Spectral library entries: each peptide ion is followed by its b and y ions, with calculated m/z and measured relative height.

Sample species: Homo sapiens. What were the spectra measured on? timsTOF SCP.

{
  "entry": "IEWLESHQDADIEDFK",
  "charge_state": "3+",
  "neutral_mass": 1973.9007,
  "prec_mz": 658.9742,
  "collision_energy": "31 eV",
  "peak_mz": [866.894,773.855,931.416,429.213,294.181,717.313,652.791,542.297,766.362,243.134,651.335,609.275,952.426,605.280,538.251,569.762,662.794,837.399,512.248,719.336,1080.484,540.746,409.208,841.371,448.219,914.905,1138.516,1217.543,1304.575,671.340,895.431,758.372,1324.580,1023.489],
  "intensity": [100,82,61,59,53,43,38,25,25,23,21,19,17,17,16,15,15,15,15,15,15,14,11,11,11,11,10,10,9,9,8,7,7,5],
  "ion": ["y14^2","y13^2","y15^2","b3","y2","y12^2","y11^2","b4","y6","b2","y5","y10^2","y8","b10^2","y4","b9^2","b11^2","y7","b8^2","b12^2","y9","y9^2","y3","b14^2","b7^2","b15^2","b9","y10","y11","b5","b7","b6","b11","b8"]
}

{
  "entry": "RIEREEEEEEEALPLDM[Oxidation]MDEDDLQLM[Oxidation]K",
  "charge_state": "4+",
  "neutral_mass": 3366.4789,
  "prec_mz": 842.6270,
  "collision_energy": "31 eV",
  "peak_mz": [1057.981,648.375,765.339,926.950,700.791,763.402,627.273,863.373,407.232,535.291,729.821,600.778,665.299,407.214,821.881,984.463,758.304,1123.501,1360.563,870.408,1122.498,1253.539,1007.471,878.429,294.148],
  "intensity": [100,84,80,78,71,71,69,69,69,68,66,65,63,62,61,60,55,51,47,43,41,37,32,23,6],
  "ion": ["b17^2","y5","b12^2","b15^2","y11^2","y6","y10^2","y14^2","y3","y4","b11^2","b9^2","b10^2","b6^2","b13^2","b16^2","y12^2","b18^2","b22^2","b14^2","y9","y10","y8","y7","y2"]
}

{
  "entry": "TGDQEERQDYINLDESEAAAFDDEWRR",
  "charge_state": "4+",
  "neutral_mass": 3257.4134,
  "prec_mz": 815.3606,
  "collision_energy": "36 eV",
  "peak_mz": [848.864,611.752,683.313,1018.969,962.427,668.294,839.371,618.791,726.829,547.754,725.316,646.342,274.103,402.162,530.221,472.707,791.350,1100.501,761.369,1059.434,905.406,816.348,781.858,1222.497,583.273,531.205],
  "intensity": [100,98,84,81,79,77,74,72,67,65,64,58,58,53,52,45,45,39,39,36,36,31,28,26,23,14],
  "ion": ["y14^2","b10^2","y11^2","y17^2","y16^2","b11^2","b14^2","y10^2","y12^2","y8^2","b12^2","y4","b3","b4","b9^2","b8^2","y13^2","y18^2","y5","b9","y15^2","b7","b13^2","b10","y9^2","b5"]
}

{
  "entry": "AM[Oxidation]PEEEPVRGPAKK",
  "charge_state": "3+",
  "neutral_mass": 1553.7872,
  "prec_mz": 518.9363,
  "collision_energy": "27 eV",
  "peak_mz": [668.865,500.319,426.774,620.338,656.420,1239.669,219.080,852.541,443.298],
  "intensity": [100,52,46,46,46,39,36,31,26],
  "ion": ["y12^2","y5","y8^2","y11^2","y6","y11","b2","y8","y4"]
}